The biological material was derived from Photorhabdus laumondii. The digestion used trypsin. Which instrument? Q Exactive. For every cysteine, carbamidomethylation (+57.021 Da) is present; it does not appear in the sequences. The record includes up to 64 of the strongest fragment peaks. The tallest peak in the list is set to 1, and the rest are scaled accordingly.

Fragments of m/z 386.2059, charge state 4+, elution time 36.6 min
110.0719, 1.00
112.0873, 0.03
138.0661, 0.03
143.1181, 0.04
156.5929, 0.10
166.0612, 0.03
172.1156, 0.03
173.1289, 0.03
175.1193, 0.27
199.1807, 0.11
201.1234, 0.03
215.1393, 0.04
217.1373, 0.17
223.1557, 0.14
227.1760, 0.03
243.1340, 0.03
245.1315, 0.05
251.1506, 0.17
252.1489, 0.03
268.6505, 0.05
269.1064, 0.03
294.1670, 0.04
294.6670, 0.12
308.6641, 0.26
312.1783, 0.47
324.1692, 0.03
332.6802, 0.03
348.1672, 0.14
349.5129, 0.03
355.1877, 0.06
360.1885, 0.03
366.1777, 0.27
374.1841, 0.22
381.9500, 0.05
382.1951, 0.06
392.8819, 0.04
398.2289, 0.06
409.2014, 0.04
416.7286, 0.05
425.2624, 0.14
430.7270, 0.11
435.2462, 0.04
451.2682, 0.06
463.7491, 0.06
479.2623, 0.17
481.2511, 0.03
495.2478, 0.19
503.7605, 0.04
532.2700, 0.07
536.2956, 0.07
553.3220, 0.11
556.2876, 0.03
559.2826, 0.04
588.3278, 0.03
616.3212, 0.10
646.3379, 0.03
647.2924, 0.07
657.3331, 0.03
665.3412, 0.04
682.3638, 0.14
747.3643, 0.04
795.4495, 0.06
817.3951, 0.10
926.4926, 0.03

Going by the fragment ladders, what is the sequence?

The precursor, m/z 386.2059 with charge state 4+, has neutral mass 1540.794 Da.

y ions, from the C-terminus, starting at water plus a proton (19.018):
y1 175.1193: +156.1015 = R
y2 312.1783: +137.0590 = H
y3 425.2624: +113.0841 = L/I
y4 553.3220: +128.0596 = Q
y5 682.3638: +129.0418 = E
y6 795.4495: +113.0857 = L/I
y7 926.4926: +131.0431 = M
From: last y ion; to: whole peptide (MH+); difference: 615.31 = an open gap

b series (read from the N-terminus; start 1.007, a proton):
b2 251.1506: +250.1433 = a mass that would fit H + L/I
b3 366.1777: +115.0271 = D
b4 479.2623: +113.0846 = L/I
b5 616.3212: +137.0589 = H
b6 747.3643: +131.0431 = M

Sequence with mass gaps: {250.1433}DLHMLEQLHR. I and L are not distinguished.

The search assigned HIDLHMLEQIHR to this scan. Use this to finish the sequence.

- HI: calculated 250.143, observed 250.1433
Whole peptide: calculated 1540.793 Da, measured 1540.794.

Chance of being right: 99%
Fragment annotation: Imm-H at 110.0719, Imm-R-NH3 at 112.0873, y2++ at 156.5929, y1 at 175.1193, internal LE-CO at 215.1393, internal ML-CO at 217.1373, a2 at 223.1557, internal LE at 243.1340, internal ML at 245.1315, b2 at 251.1506, y4-NH3++ at 268.6505, internal HM at 269.1064, y2-H2O at 294.1670, b5++ at 308.6641, y2 at 312.1783, y5-H2O++ at 332.6802, b3-H2O at 348.1672, y8+++ at 355.1877, b3 at 366.1777, b6++ at 374.1841, prec-NH3++++ at 381.9500, internal LHM at 382.1951, y9+++ at 392.8819, y6++ at 398.2289, y3 at 425.2624, b7++ at 430.7270, a4 at 451.2682, y7++ at 463.7491, b4 at 479.2623, b8++ at 495.2478, y4-NH3 at 536.2956, y4 at 553.3220, b9++ at 559.2826, a5 at 588.3278, b5 at 616.3212, y10++ at 646.3379, y5-NH3 at 665.3412, y5 at 682.3638, b6 at 747.3643, y6 at 795.4495, y7 at 926.4926